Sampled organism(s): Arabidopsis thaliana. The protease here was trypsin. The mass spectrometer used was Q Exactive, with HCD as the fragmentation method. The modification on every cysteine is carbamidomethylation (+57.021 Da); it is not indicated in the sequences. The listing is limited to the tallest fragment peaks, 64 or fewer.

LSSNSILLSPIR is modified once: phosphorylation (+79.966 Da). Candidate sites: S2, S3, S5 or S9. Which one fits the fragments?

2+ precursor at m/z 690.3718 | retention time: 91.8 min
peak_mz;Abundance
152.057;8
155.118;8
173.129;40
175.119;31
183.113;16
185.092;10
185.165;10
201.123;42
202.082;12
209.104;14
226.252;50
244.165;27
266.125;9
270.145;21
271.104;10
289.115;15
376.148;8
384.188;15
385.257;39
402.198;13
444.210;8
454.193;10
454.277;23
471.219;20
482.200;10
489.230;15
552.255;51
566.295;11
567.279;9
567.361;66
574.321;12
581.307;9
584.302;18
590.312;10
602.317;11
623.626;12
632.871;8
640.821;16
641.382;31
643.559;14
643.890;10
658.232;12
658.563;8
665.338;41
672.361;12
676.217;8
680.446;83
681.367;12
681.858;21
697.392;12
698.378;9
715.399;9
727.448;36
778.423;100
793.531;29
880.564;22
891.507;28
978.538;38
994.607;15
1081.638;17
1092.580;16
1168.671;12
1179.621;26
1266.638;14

There is a fit between y(4) at 552.255, y(5) at 665.338 and y(6) at 778.423 and S9, and none between y(4) at 552.255, y(5) at 665.338 and y(6) at 778.423 and S5. y(4) at 552.255, y(5) at 665.338 and y(6) at 778.423 can be matched with the modification on S9, but not with it on S3. ion(s): b(2) at 201.123, y(4) at 552.255 and y(6) at 778.423 | fits: S9 | does not fit: S2. The site turns out to be S9: LSSNSILLS(+79.97)PIR.

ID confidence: 99%
Ion assignments: 175.119 y(1), 385.257 y(3), 552.255 y(4), 665.338 y(5), 778.423 y(6), 891.507 y(7), 978.538 y(8), 1092.580 y(9), 1179.621 y(10), 590.312 y(10)^2, 1266.638 y(11), 201.123 b(2), 402.198 b(4), 489.230 b(5), 602.317 b(6), 715.399 b(7), 454.277 y(4)-98, 567.361 y(5)-98, 680.446 y(6)-98, 793.531 y(7)-98, 880.564 y(8)-98, 994.607 y(9)-98, 1081.638 y(10)-98, 581.307 y(10)-18^2, 1168.671 y(11)-98, 183.113 b(2)-18, 270.145 b(3)-18, 384.188 b(4)-18, 471.219 b(5)-18, 584.302 b(6)-18, 697.392 b(7)-18, 698.378 b(7)-17, 173.129 a(2), 574.321 a(6), 641.382 parent-98^2, 681.367 parent-18^2, 681.858 parent-17^2, 202.082 internal SN, 271.104 internal SSN-18, 289.115 internal SSN, 376.148 internal SSNS